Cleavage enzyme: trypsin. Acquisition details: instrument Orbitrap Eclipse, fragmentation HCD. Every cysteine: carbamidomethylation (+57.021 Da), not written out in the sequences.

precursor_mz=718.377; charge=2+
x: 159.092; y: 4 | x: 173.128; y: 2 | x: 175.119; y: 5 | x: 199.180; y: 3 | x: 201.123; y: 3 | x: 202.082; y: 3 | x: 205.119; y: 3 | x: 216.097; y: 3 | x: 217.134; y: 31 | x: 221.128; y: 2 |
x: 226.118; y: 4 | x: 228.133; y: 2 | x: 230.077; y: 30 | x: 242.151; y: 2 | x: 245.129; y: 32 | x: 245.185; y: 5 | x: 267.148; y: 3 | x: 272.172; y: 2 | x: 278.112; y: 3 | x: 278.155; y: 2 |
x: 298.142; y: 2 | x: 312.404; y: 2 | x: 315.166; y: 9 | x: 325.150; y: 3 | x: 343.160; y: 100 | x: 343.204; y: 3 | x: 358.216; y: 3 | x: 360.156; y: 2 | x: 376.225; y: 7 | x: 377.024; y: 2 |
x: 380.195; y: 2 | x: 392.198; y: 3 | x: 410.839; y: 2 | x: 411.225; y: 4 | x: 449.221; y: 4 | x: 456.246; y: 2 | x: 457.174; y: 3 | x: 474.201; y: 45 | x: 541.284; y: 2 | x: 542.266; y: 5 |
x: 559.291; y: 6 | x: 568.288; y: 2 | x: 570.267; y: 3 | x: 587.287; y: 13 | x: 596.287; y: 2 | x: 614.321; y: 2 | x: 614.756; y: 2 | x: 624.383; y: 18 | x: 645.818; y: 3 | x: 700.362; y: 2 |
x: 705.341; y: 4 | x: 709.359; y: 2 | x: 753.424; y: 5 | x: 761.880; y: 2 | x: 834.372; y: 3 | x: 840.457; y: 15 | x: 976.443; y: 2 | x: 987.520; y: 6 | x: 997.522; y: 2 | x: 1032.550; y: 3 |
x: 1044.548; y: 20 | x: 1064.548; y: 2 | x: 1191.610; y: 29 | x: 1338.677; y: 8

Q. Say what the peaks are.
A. 175.119 (y1 +R); 272.172 (y2 +P); 343.204 (y3 +A); 624.383 (y6 +PLA); 753.424 (y7 +E); 840.457 (y8 +S); 987.520 (y9 +F); 1044.548 (y10 +G); 1191.610 (y11 +F); 1338.677 (y12 +F); 245.129 (b2 +PF); 392.198 (b3 +F); 449.221 (b4 +G); 596.287 (b5 +F); 217.134 (a2); 568.288 (a5); 709.359 (p-H2O²⁺); 411.225 (int(EPLA))

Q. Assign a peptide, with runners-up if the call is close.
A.
  PFFGFSEPLAAPR | 90%

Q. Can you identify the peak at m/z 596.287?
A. m/z 596.287 = b5; the first 5 residues (PFFGF), charge 1+.